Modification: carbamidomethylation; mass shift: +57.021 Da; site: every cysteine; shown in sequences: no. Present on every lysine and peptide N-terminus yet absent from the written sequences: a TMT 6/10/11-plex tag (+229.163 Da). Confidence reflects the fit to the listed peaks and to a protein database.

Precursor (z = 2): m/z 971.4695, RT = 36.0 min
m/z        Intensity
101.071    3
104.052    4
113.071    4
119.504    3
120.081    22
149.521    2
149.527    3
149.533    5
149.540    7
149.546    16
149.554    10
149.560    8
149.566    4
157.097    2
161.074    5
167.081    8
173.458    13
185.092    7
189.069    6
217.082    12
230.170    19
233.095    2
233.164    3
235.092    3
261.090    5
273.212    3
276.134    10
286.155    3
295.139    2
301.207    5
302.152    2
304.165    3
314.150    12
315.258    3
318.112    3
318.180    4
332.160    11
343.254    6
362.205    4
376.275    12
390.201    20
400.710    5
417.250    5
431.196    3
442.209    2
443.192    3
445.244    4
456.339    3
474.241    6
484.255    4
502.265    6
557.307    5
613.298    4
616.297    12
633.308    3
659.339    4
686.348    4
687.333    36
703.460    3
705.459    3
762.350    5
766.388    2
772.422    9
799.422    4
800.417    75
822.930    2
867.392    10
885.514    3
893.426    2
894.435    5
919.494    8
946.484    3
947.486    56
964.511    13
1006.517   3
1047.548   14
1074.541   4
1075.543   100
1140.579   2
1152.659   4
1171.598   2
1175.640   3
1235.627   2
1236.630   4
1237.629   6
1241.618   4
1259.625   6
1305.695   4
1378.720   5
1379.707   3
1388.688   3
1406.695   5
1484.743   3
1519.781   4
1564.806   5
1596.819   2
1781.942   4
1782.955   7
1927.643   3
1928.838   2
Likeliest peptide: CPEALFQPSFLGMES
Confidence: secure, 99%
Elemental formula: C84[13C]4H133N18[15N]O26S2 | Monoisotopic mass: 1940.9215 Da | Error: +1.5 ppm | Intensity explained: 67% | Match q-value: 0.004 | Neutral mass: 1940.924 Da
Ions assigned: 235.092 -> y2+, 867.392 -> y8+, 390.201 -> b1+, 616.297 -> b3+, 687.333 -> b4+, 800.417 -> b5+, 947.486 -> b6+, 1075.543 -> b7+, 1259.625 -> b9+, 1406.695 -> b10+, 1519.781 -> b11+, 217.082 -> y2-H2O+, 1241.618 -> b9-H2O+, 1388.688 -> b10-H2O+, 362.205 -> a1+, 659.339 -> a4+, 772.422 -> a5+, 919.494 -> a6+, 1047.548 -> a7+, 157.097 -> int. PS-CO, 161.074 -> int. GM-CO, 167.081 -> int. PS-H2O, 185.092 -> int. PS, 189.069 -> int. GM, 233.095 -> int. ME-CO, 261.090 -> int. ME, 276.134 -> int. FQ, 302.152 -> int. LGM, 314.150 -> int. PSF-H2O, 318.112 -> int. GME, 318.180 -> int. FLG, 332.160 -> int. PSF, 431.196 -> int. LGME, 445.244 -> int. PSFL, 502.265 -> int. PSFLG, 633.308 -> int. PSFLGM, 686.348 -> int. PEALFQ, 101.071 -> imm. Q, 104.052 -> imm. M, 120.081 -> imm. F, 230.170 -> cleaved tag

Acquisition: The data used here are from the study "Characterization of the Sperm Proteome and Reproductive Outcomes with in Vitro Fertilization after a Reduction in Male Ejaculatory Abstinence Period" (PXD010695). Source species: Homo sapiens. Conditions of this sample: material: sperm from semen; clinical group: normal. Cleavage enzyme: trypsin. MS instrument: Orbitrap Fusion | fragmentation: HCD.